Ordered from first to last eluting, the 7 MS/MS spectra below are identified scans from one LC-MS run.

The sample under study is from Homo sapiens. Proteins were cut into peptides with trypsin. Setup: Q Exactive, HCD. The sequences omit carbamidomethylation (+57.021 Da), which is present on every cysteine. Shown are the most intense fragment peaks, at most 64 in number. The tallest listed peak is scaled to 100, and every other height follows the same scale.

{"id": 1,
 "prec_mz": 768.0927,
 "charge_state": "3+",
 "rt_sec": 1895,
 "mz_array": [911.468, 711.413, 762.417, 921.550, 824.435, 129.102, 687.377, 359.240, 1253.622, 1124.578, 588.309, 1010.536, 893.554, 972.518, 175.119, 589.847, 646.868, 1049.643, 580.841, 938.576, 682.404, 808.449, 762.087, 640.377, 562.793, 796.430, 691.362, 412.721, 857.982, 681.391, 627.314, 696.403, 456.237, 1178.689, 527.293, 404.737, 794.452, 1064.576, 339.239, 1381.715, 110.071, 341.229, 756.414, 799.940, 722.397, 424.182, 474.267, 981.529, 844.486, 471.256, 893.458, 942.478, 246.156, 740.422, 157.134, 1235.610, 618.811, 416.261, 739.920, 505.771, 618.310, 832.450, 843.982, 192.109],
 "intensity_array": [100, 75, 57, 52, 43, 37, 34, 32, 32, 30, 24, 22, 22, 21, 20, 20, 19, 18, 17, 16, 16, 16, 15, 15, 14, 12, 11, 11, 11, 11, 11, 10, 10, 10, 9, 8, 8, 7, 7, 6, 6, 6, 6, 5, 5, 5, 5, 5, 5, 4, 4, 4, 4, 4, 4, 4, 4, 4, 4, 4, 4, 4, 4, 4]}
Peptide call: ALRGEIAPLKENVSHVNDLAR
Probability: 0.99
Ions assigned: 175.12 -> y(1) +R, 246.16 -> y(2) +A, 359.24 -> y(3) +L, 474.27 -> y(4) +D, 588.31 -> y(5) +N, 687.38 -> y(6) +V, 824.44 -> y(7) +H, 412.72 -> y(7)++, 911.47 -> y(8) +S, 456.24 -> y(8)++, 1010.54 -> y(9) +V, 505.77 -> y(9)++, 1124.58 -> y(10) +N, 562.79 -> y(10)++, 1253.62 -> y(11) +E, 627.31 -> y(11)++, 1381.72 -> y(12) +K, 691.36 -> y(12)++, 796.43 -> y(14)++ +PL, 981.53 -> y(18)++, 341.23 -> b(3) +ALR, 527.29 -> b(5) +GE, 640.38 -> b(6) +I, 711.41 -> b(7) +A, 404.74 -> b(8)++ +P, 921.55 -> b(9) +L, 1049.64 -> b(10) +K, 1178.69 -> b(11) +E, 589.85 -> b(11)++, 646.87 -> b(12)++ +N, 696.40 -> b(13)++ +V, 739.92 -> b(14)++ +S, 808.45 -> b(15)++ +H, 857.98 -> b(16)++ +V, 972.52 -> b(18)++ +ND, 1064.58 -> b(20)++ +LA, 893.46 -> y(8)-H2O, 1235.61 -> y(11)-H2O, 618.31 -> y(11)-H2O++, 580.84 -> b(11)-H2O++, 799.94 -> b(15)-NH3++, 157.13 -> a(2), 893.55 -> a(9), 762.09 -> p-H2O+++, 762.42 -> p-NH3+++, 339.24 -> internal PLK, 471.26 -> internal KENV, 681.39 -> internal PLKENV, 110.07 -> H immonium, 618.81 -> y(11)-H2O++ isotope, 740.42 -> b(14)++ isotope

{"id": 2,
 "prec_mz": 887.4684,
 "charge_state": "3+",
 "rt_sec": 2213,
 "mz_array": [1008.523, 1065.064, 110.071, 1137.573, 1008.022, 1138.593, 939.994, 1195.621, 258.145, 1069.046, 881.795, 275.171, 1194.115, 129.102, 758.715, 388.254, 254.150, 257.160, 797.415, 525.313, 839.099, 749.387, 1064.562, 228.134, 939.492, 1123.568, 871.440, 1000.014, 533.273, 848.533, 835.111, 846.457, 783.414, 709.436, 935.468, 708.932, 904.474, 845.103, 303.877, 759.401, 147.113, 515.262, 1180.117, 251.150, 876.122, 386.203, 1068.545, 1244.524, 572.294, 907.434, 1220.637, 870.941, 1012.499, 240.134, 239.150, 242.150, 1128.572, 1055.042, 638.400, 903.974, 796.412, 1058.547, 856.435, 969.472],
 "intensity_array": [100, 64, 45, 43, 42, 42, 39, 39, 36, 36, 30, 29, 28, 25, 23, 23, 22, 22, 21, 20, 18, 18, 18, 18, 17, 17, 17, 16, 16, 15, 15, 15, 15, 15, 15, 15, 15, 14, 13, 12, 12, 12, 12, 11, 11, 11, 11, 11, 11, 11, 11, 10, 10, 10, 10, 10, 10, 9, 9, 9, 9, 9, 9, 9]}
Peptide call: GTINFLHADCDKFRHPLLHIQK
Probability: 0.99
Ions assigned: 147.11 -> y(1) +K, 275.17 -> y(2) +Q, 388.25 -> y(3) +I, 525.31 -> y(4) +H, 638.40 -> y(5) +L, 848.53 -> y(7) +PL, 708.93 -> y(11)++, 846.46 -> y(13)++ +CD, 903.97 -> y(14)++ +D, 939.49 -> y(15)++ +A, 1008.02 -> y(16)++ +H, 1064.56 -> y(17)++ +L, 386.20 -> b(4), 533.27 -> b(5) +F, 783.41 -> b(7) +LH, 969.47 -> b(9) +AD, 1244.52 -> b(11) +CD, 1068.55 -> b(18)++, 129.10 -> y(1)-H2O, 257.16 -> y(2)-H2O, 258.15 -> y(2)-NH3, 254.15 -> b(3)-H2O, 515.26 -> b(5)-H2O, 881.80 -> p-NH3+++, 110.07 -> H immonium, 709.44 -> y(11)++ isotope, 904.47 -> y(14)++ isotope, 939.99 -> y(15)++ isotope, 1008.52 -> y(16)++ isotope

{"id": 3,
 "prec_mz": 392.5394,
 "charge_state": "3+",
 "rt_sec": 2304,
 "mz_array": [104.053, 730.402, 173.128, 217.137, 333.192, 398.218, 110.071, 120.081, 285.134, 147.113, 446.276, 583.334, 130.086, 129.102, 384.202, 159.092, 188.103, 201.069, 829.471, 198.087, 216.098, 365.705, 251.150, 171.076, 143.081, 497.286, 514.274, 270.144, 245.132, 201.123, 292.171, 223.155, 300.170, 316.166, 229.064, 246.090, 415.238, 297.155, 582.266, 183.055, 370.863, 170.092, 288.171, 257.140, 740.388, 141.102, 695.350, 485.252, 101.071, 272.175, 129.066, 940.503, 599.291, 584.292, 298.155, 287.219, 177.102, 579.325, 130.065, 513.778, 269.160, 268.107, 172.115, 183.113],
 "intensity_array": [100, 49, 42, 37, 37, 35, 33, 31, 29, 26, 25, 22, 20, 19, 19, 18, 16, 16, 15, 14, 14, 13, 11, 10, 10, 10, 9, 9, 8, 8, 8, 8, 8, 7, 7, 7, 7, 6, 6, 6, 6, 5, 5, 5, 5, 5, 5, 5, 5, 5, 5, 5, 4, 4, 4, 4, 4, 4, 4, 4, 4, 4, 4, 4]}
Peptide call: MNTVFHIWK
Probability: 0.99
Ions assigned: 147.11 -> y(1) +K, 333.19 -> y(2) +W, 446.28 -> y(3) +I, 583.33 -> y(4) +H, 292.17 -> y(4)++, 730.40 -> y(5) +F, 365.71 -> y(5)++, 829.47 -> y(6) +V, 415.24 -> y(6)++, 246.09 -> b(2) +MN, 129.10 -> y(1)-H2O, 130.09 -> y(1)-NH3, 316.17 -> y(2)-NH3, 513.78 -> y(8)-H2O++, 514.27 -> y(8)-NH3++, 229.06 -> b(2)-NH3, 173.13 -> internal TV-CO, 183.11 -> internal TV-H2O, 188.10 -> internal NT-CO, 198.09 -> internal NT-H2O, 201.12 -> internal TV, 216.10 -> internal NT, 223.16 -> internal HI-CO, 251.15 -> internal HI, 257.14 -> internal FH-CO, 272.18 -> internal IW-CO, 285.13 -> internal FH, 300.17 -> internal IW, 384.20 -> internal VFH, 398.22 -> internal FHI, 485.25 -> internal TVFH, 497.29 -> internal VFHI, 104.05 -> M immonium, 110.07 -> H immonium, 120.08 -> F immonium, 159.09 -> W immonium

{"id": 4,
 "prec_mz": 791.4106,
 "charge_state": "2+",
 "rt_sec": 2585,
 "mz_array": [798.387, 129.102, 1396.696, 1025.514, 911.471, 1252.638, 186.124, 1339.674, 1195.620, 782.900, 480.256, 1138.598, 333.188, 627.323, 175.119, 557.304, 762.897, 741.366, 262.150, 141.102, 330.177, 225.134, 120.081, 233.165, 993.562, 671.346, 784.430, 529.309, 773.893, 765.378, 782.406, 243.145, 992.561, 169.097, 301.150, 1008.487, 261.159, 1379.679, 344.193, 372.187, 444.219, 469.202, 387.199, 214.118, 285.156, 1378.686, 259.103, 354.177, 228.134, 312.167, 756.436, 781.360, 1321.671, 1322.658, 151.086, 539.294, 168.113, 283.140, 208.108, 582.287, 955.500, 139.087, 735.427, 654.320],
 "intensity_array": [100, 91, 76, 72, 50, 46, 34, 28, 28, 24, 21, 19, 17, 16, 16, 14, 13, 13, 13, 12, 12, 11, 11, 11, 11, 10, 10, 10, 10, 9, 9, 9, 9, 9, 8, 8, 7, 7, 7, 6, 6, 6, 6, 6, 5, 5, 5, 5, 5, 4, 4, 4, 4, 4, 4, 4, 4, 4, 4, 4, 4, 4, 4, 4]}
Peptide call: GKGSGGLNLGNFFASR
Probability: 0.99
Ions assigned: 175.12 -> y(1) +R, 262.15 -> y(2) +S, 333.19 -> y(3) +A, 480.26 -> y(4) +F, 627.32 -> y(5) +F, 741.37 -> y(6) +N, 798.39 -> y(7) +G, 911.47 -> y(8) +L, 1025.51 -> y(9) +N, 1138.60 -> y(10) +L, 1195.62 -> y(11) +G, 1252.64 -> y(12) +G, 1339.67 -> y(13) +S, 1396.70 -> y(14) +G, 762.90 -> y(15)++ +K, 186.12 -> b(2) +GK, 243.15 -> b(3) +G, 330.18 -> b(4) +S, 387.20 -> b(5) +G, 444.22 -> b(6) +G, 557.30 -> b(7) +L, 671.35 -> b(8) +N, 784.43 -> b(9) +L, 955.50 -> b(11) +GN, 781.36 -> y(7)-NH3, 1008.49 -> y(9)-NH3, 1321.67 -> y(13)-H2O, 1322.66 -> y(13)-NH3, 1378.69 -> y(14)-H2O, 1379.68 -> y(14)-NH3, 168.11 -> b(2)-H2O, 169.10 -> b(2)-NH3, 225.13 -> b(3)-H2O, 312.17 -> b(4)-H2O, 539.29 -> b(7)-H2O, 654.32 -> b(8)-NH3, 529.31 -> a(7), 756.44 -> a(9), 782.41 -> p-H2O++, 782.90 -> p-NH3++, 228.13 -> internal LN, 259.10 -> internal GSGG, 285.16 -> internal GLN, 120.08 -> F immonium

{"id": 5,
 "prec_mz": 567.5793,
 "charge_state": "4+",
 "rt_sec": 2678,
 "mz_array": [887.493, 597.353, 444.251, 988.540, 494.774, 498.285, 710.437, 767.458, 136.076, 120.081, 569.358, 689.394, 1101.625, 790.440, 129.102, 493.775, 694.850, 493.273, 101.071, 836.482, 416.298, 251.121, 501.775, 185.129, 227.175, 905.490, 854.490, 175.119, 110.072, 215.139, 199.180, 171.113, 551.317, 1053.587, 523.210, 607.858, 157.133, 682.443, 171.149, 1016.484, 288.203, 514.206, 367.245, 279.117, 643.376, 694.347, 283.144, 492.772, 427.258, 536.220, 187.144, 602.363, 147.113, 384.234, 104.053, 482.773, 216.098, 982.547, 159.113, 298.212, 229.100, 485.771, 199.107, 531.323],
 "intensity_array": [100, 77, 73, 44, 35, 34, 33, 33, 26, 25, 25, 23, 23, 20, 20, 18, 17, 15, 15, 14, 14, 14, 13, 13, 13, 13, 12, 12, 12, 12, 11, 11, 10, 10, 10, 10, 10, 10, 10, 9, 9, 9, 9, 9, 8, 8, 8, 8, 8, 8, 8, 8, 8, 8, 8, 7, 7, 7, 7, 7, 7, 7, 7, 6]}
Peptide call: RPLMVLGSQALLTPTSADKLR
Probability: 0.99
Ions assigned: 175.12 -> y(1) +R, 288.20 -> y(2) +L, 416.30 -> y(3) +K, 531.32 -> y(4) +D, 602.36 -> y(5) +A, 689.39 -> y(6) +S, 790.44 -> y(7) +T, 887.49 -> y(8) +P, 444.25 -> y(8)++, 988.54 -> y(9) +T, 494.77 -> y(9)++, 1101.63 -> y(10) +L, 551.32 -> y(10)++, 607.86 -> y(11)++ +L, 643.38 -> y(12)++ +A, 367.25 -> b(3) +RPL, 498.29 -> b(4) +M, 597.35 -> b(5) +V, 710.44 -> b(6) +L, 767.46 -> b(7) +G, 384.23 -> b(7)++, 854.49 -> b(8) +S, 982.55 -> b(9) +Q, 1053.59 -> b(10) +A, 485.77 -> y(9)-H2O++, 836.48 -> b(8)-H2O, 482.77 -> b(9)-H2O++, 569.36 -> a(5), 682.44 -> a(6), 157.13 -> internal AL-CO, 171.11 -> internal LG, 185.13 -> internal AL, 187.14 -> internal LT-CO, 199.11 -> internal TP, 199.18 -> internal LL-CO, 215.14 -> internal LT, 216.10 -> internal SQ, 227.18 -> internal LL, 298.21 -> internal ALL, 101.07 -> Q immonium, 104.05 -> M immonium

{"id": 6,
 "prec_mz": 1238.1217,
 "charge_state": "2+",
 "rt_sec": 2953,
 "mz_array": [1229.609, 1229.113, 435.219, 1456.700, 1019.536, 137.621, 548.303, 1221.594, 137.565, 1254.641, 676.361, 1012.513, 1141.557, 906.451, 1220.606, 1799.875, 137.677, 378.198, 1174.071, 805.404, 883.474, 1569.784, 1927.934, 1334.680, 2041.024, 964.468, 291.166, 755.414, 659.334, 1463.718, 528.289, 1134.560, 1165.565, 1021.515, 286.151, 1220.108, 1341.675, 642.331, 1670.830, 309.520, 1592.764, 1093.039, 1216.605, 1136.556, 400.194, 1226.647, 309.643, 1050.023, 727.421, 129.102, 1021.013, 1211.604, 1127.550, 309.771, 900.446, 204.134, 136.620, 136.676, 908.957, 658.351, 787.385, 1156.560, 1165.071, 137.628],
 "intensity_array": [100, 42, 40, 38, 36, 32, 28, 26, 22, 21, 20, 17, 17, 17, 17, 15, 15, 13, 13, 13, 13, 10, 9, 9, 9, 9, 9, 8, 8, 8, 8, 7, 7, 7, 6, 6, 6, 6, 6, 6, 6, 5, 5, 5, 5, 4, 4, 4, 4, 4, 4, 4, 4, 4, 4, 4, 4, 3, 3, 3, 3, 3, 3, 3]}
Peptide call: RENKNLQEEISDLTEQLGSSGK
Probability: 0.99
Ions assigned: 204.13 -> y(2) +GK, 291.17 -> y(3) +S, 378.20 -> y(4) +S, 435.22 -> y(5) +G, 548.30 -> y(6) +L, 676.36 -> y(7) +Q, 805.40 -> y(8) +E, 906.45 -> y(9) +T, 1019.54 -> y(10) +L, 1134.56 -> y(11) +D, 1221.59 -> y(12) +S, 1334.68 -> y(13) +I, 1463.72 -> y(14) +E, 1592.76 -> y(15) +E, 286.15 -> b(2) +RE, 400.19 -> b(3) +N, 528.29 -> b(4) +K, 642.33 -> b(5) +N, 755.41 -> b(6) +L, 883.47 -> b(7) +Q, 1012.51 -> b(8) +E, 1141.56 -> b(9) +E, 1254.64 -> b(10) +I, 1341.68 -> b(11) +S, 1456.70 -> b(12) +D, 1569.78 -> b(13) +L, 1670.83 -> b(14) +T, 1799.88 -> b(15) +E, 900.45 -> b(15)++, 1927.93 -> b(16) +Q, 964.47 -> b(16)++, 2041.02 -> b(17) +L, 1021.01 -> b(17)++, 1093.04 -> b(19)++ +GS, 1136.56 -> b(20)++ +S, 1165.07 -> b(21)++ +G, 129.10 -> y(1)-H2O, 658.35 -> y(7)-H2O, 659.33 -> y(7)-NH3, 1127.55 -> b(20)-H2O++, 1156.56 -> b(21)-NH3++, 727.42 -> a(6), 1226.65 -> a(10), 1229.11 -> p-H2O++, 1229.61 -> p-NH3++, 1021.52 -> b(17)++ isotope, 1165.57 -> b(21)++ isotope

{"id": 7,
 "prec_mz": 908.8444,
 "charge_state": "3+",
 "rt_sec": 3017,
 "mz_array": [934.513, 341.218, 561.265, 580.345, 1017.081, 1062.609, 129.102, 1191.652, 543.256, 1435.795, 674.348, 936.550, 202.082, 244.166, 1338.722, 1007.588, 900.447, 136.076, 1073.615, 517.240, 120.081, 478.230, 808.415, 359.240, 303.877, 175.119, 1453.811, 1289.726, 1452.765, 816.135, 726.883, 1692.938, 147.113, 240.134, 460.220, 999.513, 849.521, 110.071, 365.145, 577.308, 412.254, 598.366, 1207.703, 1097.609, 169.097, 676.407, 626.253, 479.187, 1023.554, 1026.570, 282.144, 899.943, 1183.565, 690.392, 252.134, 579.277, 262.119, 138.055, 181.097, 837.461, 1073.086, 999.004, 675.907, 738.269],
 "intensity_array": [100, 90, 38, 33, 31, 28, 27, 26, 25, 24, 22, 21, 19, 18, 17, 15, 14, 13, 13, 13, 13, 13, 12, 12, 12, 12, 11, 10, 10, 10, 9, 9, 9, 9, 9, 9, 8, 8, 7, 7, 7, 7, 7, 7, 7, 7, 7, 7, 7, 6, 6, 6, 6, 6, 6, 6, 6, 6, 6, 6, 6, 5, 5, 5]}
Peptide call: (-17.03)-QPAPTTIGGLNKKPMSLASGLVPAAPPK
Probability: 0.99
Ions assigned: 147.11 -> y(1) +K, 244.17 -> y(2) +P, 341.22 -> y(3) +P, 412.25 -> y(4) +A, 580.35 -> y(6) +PA, 849.52 -> y(9) +GLV, 936.55 -> y(10) +S, 1007.59 -> y(11) +A, 1207.70 -> y(13) +SL, 1435.80 -> y(15) +PM, 1017.08 -> y(21)++, 1073.62 -> y(22)++ +I, 478.23 -> b(5), 579.28 -> b(6) +T, 1289.73 -> b(13), 1023.55 -> b(21)++, 1073.09 -> b(22)++ +V, 129.10 -> y(1)-H2O, 262.12 -> b(3)-H2O, 460.22 -> b(5)-H2O, 561.27 -> b(6)-H2O, 674.35 -> b(7)-H2O, 181.10 -> a(2), 252.13 -> a(3), 169.10 -> internal PA, 240.13 -> internal PAA